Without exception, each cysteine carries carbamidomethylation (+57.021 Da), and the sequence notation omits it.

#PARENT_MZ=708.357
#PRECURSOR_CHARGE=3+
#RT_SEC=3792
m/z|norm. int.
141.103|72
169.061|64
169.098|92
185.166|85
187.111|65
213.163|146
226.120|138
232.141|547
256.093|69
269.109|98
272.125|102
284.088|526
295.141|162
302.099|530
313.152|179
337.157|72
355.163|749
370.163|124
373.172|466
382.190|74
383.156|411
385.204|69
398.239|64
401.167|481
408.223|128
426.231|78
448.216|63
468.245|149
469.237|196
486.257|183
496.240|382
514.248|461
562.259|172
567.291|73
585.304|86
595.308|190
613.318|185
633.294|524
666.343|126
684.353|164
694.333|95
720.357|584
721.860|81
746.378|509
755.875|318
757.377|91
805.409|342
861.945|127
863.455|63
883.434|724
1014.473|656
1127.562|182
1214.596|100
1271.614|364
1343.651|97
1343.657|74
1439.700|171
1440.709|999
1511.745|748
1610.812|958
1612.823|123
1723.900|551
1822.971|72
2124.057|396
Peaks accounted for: 141.103 internal AP-CO | 169.061 b2-H2O | 169.098 internal AP | 226.120 internal PAG | 232.141 y2 | 272.125 internal GDV | 284.088 b3-H2O | 302.099 b3 | 313.152 internal PAGS | 373.172 a4 | 382.190 internal IMH | 383.156 b4-H2O | 401.167 b4 | 426.231 internal PAGSI | 448.216 y4 | 486.257 a5 | 496.240 b5-H2O | 514.248 b5 | 562.259 y5 | 595.308 b6-H2O | 613.318 b6 | 633.294 y6 | 666.343 b7-H2O | 684.353 b7 | 720.357 y14++ | 746.378 y7 | 755.875 y15++ | 805.409 y16++ | 861.945 y17++ | 883.434 y8 | 1014.473 y9 | 1127.562 y10 | 1214.596 y11 | 1271.614 y12 | 1439.700 y14
Best candidate: EGDVIVAPAGSIMHLANTDGR
Certainty: 99%
Other candidates: -
PTMs: none | Theoretical neutral mass: 2122.0477 Da | Explained intensity: 61% | Bonds covered: 15 of 20

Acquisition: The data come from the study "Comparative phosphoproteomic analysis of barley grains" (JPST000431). Experimental condition: organism: Hordeum vulgare; material: seed embryo; extract: phosphopeptide enrichment (HAMMOC). Cleaved with trypsin. Tandem mass spectra were obtained on TripleTOF 5600.